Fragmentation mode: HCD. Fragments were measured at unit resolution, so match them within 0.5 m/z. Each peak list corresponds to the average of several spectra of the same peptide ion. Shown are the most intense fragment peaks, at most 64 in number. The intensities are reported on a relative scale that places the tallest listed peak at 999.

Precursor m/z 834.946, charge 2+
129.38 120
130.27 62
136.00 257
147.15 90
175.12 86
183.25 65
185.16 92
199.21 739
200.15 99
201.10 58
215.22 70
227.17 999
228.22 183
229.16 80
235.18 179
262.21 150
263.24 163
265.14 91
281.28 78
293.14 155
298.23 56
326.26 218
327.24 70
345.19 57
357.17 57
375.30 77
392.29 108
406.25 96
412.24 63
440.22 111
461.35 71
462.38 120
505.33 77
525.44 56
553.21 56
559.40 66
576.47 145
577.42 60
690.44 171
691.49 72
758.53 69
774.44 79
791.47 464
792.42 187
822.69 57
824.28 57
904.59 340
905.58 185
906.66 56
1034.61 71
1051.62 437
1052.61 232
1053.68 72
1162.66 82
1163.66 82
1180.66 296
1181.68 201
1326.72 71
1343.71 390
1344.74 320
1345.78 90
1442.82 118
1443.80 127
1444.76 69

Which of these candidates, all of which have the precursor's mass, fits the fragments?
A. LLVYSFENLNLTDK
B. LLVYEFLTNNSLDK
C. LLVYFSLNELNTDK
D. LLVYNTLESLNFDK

LLVYEFLTNNSLDK, option B.

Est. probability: 99%
Peak annotations: 227.17: b2, 199.21: a2, 791.47: y7, 1051.62: y9, 1343.71: y11, 904.59: y8, 1344.74: y11 M+1, 1180.66: y10, 136.00: Y immonium, 1052.61: y9 M+1, 326.26: b3, 1181.68: y10 M+1, 792.42: y7 M+1, 905.58: y8 M+1, 690.44: y6, 262.21: y2, 576.47: y5, 1443.80: y12 M+1, 462.38: y4, 1442.82: y12, 147.15: y1, 1162.66: y10-H2O, 774.44: y7-NH3, 375.30: y3, 691.49: y6 M+1, 461.35: a4, 1034.61: y9-NH3, 1326.72: y11-NH3, 559.40: y5-NH3, 577.42: y5 M+1, 298.23: a3